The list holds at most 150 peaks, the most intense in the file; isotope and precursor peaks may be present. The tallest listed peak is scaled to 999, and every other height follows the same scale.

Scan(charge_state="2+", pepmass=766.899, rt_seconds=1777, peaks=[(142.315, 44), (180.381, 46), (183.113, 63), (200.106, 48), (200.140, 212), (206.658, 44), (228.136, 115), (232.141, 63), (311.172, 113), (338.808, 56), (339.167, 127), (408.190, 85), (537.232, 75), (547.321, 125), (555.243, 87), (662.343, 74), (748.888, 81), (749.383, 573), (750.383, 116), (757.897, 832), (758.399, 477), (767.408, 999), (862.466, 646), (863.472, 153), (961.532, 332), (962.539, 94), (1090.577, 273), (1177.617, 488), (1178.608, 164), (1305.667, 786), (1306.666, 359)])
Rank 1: QVGASEVISDTTIGR [secure]
PTMs: none | Formula: C63H109N19O25 | Calculated monoisotopic mass: 1531.7842 Da | Bond coverage: 9 of 14 | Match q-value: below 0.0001 | Source protein: Aspartokinase (ask, A0A0D8FUD5) | Organism: Ferrimicrobium acidiphilum | Residues the ladder does not order: Q1-V2, G3-A4, T11-I13, G14-R15
Annotation: a2 200.140, b2 228.136, y2 232.141, b4-NH3 339.167, y5 547.321, b6-NH3 555.243, y6 662.343, y7 749.383, y7 isotope 750.383, prec-H2O++ 757.897, prec-H2O++ isotope 758.399, y8 862.466, y8 isotope 863.472, y9 961.532, y9 isotope 962.539, y10 1090.577, y11 1177.617, y13 1305.667, y13 isotope 1306.666

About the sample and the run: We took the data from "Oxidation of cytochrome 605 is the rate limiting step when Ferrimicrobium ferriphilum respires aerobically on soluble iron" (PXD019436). The sample under study is from Ferrimicrobium acidiphilum DSM 19497. The digestion used trypsin. Instrument: Orbitrap Fusion; fragmentation: HCD.